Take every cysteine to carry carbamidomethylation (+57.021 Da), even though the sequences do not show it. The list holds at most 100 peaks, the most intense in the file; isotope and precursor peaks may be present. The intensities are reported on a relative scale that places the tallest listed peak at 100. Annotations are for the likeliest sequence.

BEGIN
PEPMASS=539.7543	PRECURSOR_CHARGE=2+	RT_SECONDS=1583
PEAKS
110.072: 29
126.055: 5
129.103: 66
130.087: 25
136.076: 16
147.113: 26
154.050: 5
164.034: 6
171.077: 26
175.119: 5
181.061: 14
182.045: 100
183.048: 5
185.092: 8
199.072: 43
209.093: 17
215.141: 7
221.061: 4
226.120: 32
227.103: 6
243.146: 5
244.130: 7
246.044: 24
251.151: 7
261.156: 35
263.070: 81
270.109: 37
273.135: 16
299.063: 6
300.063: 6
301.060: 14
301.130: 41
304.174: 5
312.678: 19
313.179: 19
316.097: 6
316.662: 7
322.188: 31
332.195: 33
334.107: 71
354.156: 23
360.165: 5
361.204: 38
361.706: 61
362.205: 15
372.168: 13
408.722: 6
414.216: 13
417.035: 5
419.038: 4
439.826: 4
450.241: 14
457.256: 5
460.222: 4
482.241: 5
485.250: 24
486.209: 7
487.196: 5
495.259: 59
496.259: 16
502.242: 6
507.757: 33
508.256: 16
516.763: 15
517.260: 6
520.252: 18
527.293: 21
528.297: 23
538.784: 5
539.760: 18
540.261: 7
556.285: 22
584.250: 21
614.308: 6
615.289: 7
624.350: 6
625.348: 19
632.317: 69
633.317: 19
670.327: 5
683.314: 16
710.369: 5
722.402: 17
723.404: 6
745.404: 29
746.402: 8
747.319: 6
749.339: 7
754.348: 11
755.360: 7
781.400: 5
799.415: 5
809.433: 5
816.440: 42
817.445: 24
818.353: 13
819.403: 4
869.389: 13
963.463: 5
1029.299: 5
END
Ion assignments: [(147.113, "y1"), (261.156, "y2"), (332.195, "y3"), (495.259, "y4"), (632.317, "y5"), (316.662, "y5^2+"), (745.404, "y6"), (816.440, "y7"), (408.722, "y7^2+"), (482.241, "y8^2+"), (263.070, "b2"), (334.107, "b3"), (584.250, "b5"), (747.319, "b6"), (818.353, "b7"), (129.103, "y1-H2O"), (130.087, "y1-NH3"), (243.146, "y2-H2O"), (244.130, "y2-NH3"), (615.289, "y5-NH3"), (799.415, "y7-NH3"), (450.241, "y8-CH4SO^2+"), (199.072, "b2-CH4SO"), (270.109, "b3-CH4SO"), (316.097, "b3-H2O"), (520.252, "b5-CH4SO"), (683.314, "b6-CH4SO"), (507.757, "parent-CH4SO^2+"), (322.188, "ALH internal"), (372.168, "HYA internal"), (414.216, "LHY internal"), (485.250, "ALHY internal"), (486.209, "HYAN internal"), (110.072, "imm(H)"), (136.076, "imm(Y)"), (496.259, "y4 M+1"), (508.256, "parent-CH4SO^2+ M+1"), (633.317, "y5 M+1"), (746.402, "y6 M+1"), (817.445, "y7 M+1")]
Proposed peptide: DM[Oxidation]ALHYANK (confidence 99%)
Molecular formula: C46H71N13O15S; Mass error: +2.5 ppm; Bonds covered: 8 of 8; Source protein: T-complex protein 1 subunit theta (CCT8, P50990); Organism: Homo sapiens; Residues whose order the peaks leave open: none

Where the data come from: Derived from Homo sapiens. Fragmentation used: HCD.